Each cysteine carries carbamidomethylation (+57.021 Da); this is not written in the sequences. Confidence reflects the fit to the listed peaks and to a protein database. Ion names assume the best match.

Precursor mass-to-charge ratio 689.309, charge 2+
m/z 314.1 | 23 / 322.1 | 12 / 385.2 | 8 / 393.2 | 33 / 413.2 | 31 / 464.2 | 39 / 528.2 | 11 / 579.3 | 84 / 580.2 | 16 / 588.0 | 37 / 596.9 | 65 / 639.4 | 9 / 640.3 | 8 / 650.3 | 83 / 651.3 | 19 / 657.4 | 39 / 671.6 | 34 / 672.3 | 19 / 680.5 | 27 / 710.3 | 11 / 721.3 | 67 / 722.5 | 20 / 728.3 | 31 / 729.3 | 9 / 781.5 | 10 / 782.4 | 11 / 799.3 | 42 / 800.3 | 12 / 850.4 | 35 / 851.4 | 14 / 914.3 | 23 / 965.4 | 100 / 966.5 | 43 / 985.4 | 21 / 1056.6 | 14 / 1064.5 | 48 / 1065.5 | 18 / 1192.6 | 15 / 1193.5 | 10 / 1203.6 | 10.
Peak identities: 314.1 b3; 322.1 y2; 385.2 a4; 393.2 y3; 413.2 b4; 464.2 y4; 528.2 b5; 579.3 y5; 580.2 y5 13C; 596.9 y11++; 650.3 y6; 651.3 y6 13C; 657.4 b6; 680.5 p-H2O++; 710.3 b7-H2O; 721.3 y7; 722.5 y7 13C; 728.3 b7; 729.3 b7 13C; 782.4 b8-NH3; 799.3 b8; 800.3 b8 13C; 850.4 y8; 851.4 y8 13C; 914.3 b9; 965.4 y9; 966.5 y9 13C; 985.4 b10; 1056.6 b11; 1064.5 y10; 1065.5 y10 13C; 1192.6 y11; 1193.5 y11 13C; 1203.6 b12
Candidate: GQQVDEAADAAM[Oxidation]R (confidence 99%)
Modified residues: oxidation on M12
Cleavages seen: 11 of 12
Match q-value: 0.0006
From protein: Probable biotin-dependent acyl-coenzyme A carboxylase beta2 subunit (accD2, O86318)
Residues: 459-471
Organism: Mycobacterium tuberculosis
Order not fixed by the main ion series: G1-Q2

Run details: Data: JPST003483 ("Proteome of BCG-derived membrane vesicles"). Sample: Mycobacterium tuberculosis variant bovis BCG. Experimental condition: strain: BCG; material: membrane vesicles; extract: SDS-PAGE in-gel tryptic digest. Digestion was done with trypsin. MS/MS acquired on LTQ Orbitrap Velos Pro. Fragment m/z values are accurate only to about 0.5.